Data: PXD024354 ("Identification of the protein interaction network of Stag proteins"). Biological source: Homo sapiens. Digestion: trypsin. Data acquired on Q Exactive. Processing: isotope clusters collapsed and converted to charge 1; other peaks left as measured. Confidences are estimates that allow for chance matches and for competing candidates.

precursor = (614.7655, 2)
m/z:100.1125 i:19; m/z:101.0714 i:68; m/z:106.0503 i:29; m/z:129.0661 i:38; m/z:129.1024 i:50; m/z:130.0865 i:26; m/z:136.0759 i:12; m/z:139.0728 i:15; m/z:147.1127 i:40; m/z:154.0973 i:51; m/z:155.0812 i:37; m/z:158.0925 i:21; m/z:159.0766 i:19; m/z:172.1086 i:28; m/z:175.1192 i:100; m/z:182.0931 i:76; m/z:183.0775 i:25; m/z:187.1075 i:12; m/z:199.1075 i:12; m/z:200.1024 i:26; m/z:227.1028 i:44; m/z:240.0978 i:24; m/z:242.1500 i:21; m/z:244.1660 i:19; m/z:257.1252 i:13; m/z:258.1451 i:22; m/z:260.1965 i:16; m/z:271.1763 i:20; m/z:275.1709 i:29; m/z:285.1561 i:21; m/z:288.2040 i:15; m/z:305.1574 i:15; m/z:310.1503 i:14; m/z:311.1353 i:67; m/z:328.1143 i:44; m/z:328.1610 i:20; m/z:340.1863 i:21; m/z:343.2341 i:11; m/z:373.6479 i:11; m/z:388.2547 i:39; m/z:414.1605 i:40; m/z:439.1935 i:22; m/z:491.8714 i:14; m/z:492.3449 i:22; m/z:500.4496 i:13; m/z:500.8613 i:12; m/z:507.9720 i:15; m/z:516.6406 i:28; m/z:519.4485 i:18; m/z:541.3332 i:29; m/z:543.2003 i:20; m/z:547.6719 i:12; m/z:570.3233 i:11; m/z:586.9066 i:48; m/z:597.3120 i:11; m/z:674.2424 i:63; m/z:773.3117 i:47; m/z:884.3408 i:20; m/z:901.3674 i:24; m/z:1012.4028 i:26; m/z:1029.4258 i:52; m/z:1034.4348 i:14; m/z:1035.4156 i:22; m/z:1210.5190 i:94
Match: QAQQVMEGTGAS plus a sodium ion in place of a proton (+21.982 Da), site not determined (prob. 0.90)
Species: Homo sapiens | Precursor neutral mass: 1227.516 Da
Identified fragments: a1 = 101.0714; y1 = 106.0503; y2-H2O = 159.0766; a2 = 172.1086; b2-H2O = 182.0931; b2-NH3 = 183.0775; b2 = 200.1024; b3-H2O = 310.1503; b3-NH3 = 311.1353; b3 = 328.1610; b4-NH3 = 439.1935; y6 = 543.2003; y7 = 674.2424; y8 = 773.3117; y9-NH3 = 884.3408; y9 = 901.3674; y10-NH3 = 1012.4028; y10 = 1029.4258; b10-H2O = 1034.4348; b10-NH3 = 1035.4156